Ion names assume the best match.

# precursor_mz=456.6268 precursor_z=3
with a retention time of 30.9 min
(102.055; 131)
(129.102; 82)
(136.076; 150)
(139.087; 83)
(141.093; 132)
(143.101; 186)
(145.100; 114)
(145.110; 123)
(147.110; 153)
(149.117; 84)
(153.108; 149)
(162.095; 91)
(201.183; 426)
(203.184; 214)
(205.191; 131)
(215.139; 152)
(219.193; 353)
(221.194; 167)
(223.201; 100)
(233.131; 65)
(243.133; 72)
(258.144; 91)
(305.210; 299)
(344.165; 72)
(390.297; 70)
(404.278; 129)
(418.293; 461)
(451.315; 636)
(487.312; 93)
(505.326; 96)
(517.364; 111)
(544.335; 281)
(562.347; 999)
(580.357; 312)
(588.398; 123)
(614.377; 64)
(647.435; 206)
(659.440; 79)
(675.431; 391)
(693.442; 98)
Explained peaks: y1 (451.315) | y2 (580.357) | y3 (693.442) | b1 (418.293) | b2 (505.326) | b3 (562.347) | b4 (675.431) | b2-H2O (487.312) | b3-H2O (544.335) | a1 (390.297) | a4 (647.435) | internal-LE-CO (215.139) | internal-LE (243.133) | internal-SGI (258.144) | imm E (102.055) | tag ion (305.210)
Candidate sequences: {"[iTRAQ8plex]-ISGILEK[iTRAQ8plex]": "99%"}
Mods: an iTRAQ 8-plex tag on the N-terminus and an iTRAQ 8-plex tag on K7 | Elemental formula: C48[13C]14H110N14[15N]2O17 | Monoisotopic mass: 1366.8645 Da | Precursor mass error: -4.3 ppm | Bond coverage: 6 of 6 | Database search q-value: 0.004 | Taxon: Microcystis aeruginosa | Neutral mass: 1366.859 Da

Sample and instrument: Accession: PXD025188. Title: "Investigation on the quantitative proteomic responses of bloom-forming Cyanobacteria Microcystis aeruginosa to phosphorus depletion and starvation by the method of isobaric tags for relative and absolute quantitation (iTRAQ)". Organism(s): Microcystis aeruginosa. The sample: strain: FACHB-905; material: cells; medium: BG-11 with varied phosphorus; time: 7 days; mixed conditions: phosphorus 5.4 mg/L (2 replicates), 0.054 mg/L (3 replicates), 0 mg/L (3 replicates); fraction: SCX fraction 7. Proteins were subjected to digestion with trypsin. Instrument: Q Exactive HF (fragmentation by HCD).